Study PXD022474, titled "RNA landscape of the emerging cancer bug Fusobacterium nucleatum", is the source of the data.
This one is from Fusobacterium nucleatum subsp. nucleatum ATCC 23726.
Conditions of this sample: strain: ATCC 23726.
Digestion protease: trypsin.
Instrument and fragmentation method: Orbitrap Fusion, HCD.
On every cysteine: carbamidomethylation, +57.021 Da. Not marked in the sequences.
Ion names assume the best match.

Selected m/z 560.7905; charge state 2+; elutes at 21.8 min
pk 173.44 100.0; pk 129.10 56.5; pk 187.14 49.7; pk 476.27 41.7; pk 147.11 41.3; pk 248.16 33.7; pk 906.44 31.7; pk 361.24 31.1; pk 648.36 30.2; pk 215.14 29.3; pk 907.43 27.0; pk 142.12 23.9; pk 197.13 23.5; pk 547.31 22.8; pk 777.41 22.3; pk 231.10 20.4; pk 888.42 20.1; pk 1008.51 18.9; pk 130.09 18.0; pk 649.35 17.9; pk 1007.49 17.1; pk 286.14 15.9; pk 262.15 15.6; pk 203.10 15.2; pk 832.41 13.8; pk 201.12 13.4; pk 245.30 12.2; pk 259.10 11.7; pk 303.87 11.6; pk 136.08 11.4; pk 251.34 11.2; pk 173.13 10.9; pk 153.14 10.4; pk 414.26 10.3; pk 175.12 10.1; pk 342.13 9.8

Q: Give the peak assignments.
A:
y1+ +K	147.11
y2+ +T	248.16
y3+ +L	361.24
y4+ +N[+0.9840]	476.27
y5+ +A	547.31
y6+ +T	648.36
y8+ +EE	906.44
y9+ +T	1007.49
b2+ +LT	215.14
y1-H2O+	129.10
y1-NH3+	130.09
b2-H2O+	197.13
a2+	187.14
TE-CO internal	203.10
TE internal	231.10

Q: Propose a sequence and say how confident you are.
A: LTEETAN[+0.9840]LTK - high, 98%

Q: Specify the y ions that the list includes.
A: y1, y2, y3, y4, y5, y6, y8 and y9.

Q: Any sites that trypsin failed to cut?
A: None were missed.